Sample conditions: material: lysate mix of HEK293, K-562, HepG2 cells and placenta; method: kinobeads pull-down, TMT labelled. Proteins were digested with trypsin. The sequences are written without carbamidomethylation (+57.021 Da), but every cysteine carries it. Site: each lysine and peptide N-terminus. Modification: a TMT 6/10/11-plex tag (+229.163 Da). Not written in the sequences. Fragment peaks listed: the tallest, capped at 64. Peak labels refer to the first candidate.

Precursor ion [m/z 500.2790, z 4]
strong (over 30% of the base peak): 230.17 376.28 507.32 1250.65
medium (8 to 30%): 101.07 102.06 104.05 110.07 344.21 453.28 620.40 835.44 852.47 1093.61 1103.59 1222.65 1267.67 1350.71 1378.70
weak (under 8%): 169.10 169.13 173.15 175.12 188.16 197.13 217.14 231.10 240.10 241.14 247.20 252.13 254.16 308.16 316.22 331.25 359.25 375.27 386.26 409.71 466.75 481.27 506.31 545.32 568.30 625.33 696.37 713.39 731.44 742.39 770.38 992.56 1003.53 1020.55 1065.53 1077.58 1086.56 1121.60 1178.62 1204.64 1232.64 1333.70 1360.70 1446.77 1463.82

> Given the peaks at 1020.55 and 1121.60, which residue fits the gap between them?
For a gap of 101.05, the match is threonine (T), with residue mass 101.05.

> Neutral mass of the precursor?
It is 1997.087 Da, since (m/z − 1.00728) × 4 gives that value.

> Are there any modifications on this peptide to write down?
None.

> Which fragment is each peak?
376.28 [y1 +K]; 507.32 [y2 +M]; 254.16 [y2²⁺]; 620.40 [y3 +L]; 344.21 [b1 +N]; 481.27 [b2 +H]; 241.14 [b2²⁺]; 568.30 [b3 +S]; 696.37 [b4 +Q]; 852.47 [b5 +R]; 1020.55 [b7 +PA]; 1121.60 [b8 +T]; 1250.65 [b9 +E]; 1378.70 [b10 +Q]; 359.25 [y1-NH3]; 731.44 [y4-NH3]; 835.44 [b5-NH3]; 466.75 [b6-NH3²⁺]; 1003.53 [b7-NH3]; 1103.59 [b8-H2O]; 1232.64 [b9-H2O]; 1360.70 [b10-H2O]; 316.22 [a1]; 453.28 [a2]; 992.56 [a7]; 1093.61 [a8]; 1222.65 [a9]; 1350.71 [a10]; 169.10 [internal-PA]; 231.10 [internal-TE]; 101.07 [imm Q]; 102.06 [imm E]; 104.05 [imm M]; 110.07 [imm H]; 230.17 [cleaved tag]

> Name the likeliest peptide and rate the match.
NHSQRPATEQLMK, probability 0.99